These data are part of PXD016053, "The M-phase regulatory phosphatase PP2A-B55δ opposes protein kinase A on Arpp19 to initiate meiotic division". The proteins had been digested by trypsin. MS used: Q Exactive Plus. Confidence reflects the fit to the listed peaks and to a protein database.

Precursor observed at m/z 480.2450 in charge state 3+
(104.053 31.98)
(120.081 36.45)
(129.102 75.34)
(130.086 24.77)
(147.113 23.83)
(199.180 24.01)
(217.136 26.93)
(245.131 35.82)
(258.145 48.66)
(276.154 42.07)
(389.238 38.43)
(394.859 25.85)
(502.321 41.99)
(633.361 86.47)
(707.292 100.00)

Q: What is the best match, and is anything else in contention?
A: KSFNDDVMLIEK (near certain)

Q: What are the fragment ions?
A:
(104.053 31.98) [Imm-M]
(120.081 36.45) [Imm-F]
(129.102 75.34) [y1-18]
(130.086 24.77) [y1-17]
(147.113 23.83) [y1]
(199.180 24.01) [unassigned]
(217.136 26.93) [int ML-28]
(245.131 35.82) [int ML]
(258.145 48.66) [y2-18]
(276.154 42.07) [y2]
(389.238 38.43) [y3]
(394.859 25.85) [unassigned]
(502.321 41.99) [y4]
(633.361 86.47) [y5]
(707.292 100.00) [b6]

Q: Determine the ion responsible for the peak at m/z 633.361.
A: The ion y5 gives the peak at m/z 633.361; it corresponds to the last 5 residues (MLIEK), charge 1+.

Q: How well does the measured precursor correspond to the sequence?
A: -2.9 ppm, based on a calculated m/z of 480.2464.